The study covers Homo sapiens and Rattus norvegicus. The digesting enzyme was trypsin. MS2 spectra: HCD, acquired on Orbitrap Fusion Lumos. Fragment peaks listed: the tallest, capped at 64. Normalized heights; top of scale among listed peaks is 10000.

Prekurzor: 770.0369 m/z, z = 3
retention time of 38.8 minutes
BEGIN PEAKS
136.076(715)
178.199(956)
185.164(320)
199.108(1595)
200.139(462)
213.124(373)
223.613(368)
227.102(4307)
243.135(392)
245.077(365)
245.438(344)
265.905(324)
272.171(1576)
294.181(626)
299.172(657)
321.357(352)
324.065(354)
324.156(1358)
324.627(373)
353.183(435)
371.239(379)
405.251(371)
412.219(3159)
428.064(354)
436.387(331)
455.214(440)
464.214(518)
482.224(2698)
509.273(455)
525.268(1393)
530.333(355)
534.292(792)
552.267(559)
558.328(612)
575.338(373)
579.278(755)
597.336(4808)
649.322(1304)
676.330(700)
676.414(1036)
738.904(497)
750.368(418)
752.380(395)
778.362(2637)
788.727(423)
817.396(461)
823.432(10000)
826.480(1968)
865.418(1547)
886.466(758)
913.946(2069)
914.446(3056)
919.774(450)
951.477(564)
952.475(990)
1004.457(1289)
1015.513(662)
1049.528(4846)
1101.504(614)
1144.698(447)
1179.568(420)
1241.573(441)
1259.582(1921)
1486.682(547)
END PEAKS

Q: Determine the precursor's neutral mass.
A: Mass (neutral) 2307.089 Da, computed as (m/z − 1.00728) × 3.

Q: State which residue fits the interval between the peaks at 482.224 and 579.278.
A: Taking the difference yields 97.054, in agreement with proline (P), residue mass 97.053.

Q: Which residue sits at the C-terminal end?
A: R = arginine.

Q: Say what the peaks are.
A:
199.108,int(PE-CO)
227.102,int(PE)
243.135,int(LE)
245.077,int(ED)
272.171,y2
299.172,y5²⁺
324.156,int(PPE)
353.183,b4
371.239,y3
405.251,int(PPPL)
412.219,y7²⁺
455.214,int(PLED)
464.214,b5-H2O
482.224,b5
525.268,y9²⁺
534.292,int(PPPLE)
552.267,int(PPLED)
579.278,b6
597.336,y5
649.322,int(PPPLED)
676.330,b7
823.432,y7
865.418,y15²⁺
886.466,b9
913.946,y16²⁺
914.446,y16²⁺ isotope
952.475,y8
1015.513,b10
1049.528,y9
1241.573,b12-H2O
1259.582,b12

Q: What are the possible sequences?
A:
1. TGPPEPPPLEDEPEPEPEVPR, 99%

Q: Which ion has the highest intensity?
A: The m/z 823.432 peak is y7, meaning the last 7 residues (PEPEVPR), charge 1+.

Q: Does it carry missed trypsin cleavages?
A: Zero.

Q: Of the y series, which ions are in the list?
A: y2, y3, y5, y7, y8, y9, y15 and y16.